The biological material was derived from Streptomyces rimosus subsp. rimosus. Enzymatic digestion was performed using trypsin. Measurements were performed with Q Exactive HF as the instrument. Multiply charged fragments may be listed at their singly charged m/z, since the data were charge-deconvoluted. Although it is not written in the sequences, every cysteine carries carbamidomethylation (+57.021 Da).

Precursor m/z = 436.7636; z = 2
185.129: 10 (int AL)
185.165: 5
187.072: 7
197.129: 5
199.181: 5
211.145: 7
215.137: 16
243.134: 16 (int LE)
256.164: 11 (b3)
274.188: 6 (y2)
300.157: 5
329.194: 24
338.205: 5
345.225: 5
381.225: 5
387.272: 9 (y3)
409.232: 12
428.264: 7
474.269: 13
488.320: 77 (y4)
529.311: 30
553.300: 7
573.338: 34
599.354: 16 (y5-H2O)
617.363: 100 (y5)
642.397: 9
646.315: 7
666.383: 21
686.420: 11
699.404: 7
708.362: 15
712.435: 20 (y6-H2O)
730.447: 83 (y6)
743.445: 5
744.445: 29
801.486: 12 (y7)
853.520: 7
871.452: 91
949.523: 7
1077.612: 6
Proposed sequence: AALETLVR
Confidence: confident, 99%
Mods: none
Precursor mass error: -0.1 ppm
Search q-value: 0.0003
Neutral mass: 871.513 Da
Residues whose order the peaks leave open: V7-R8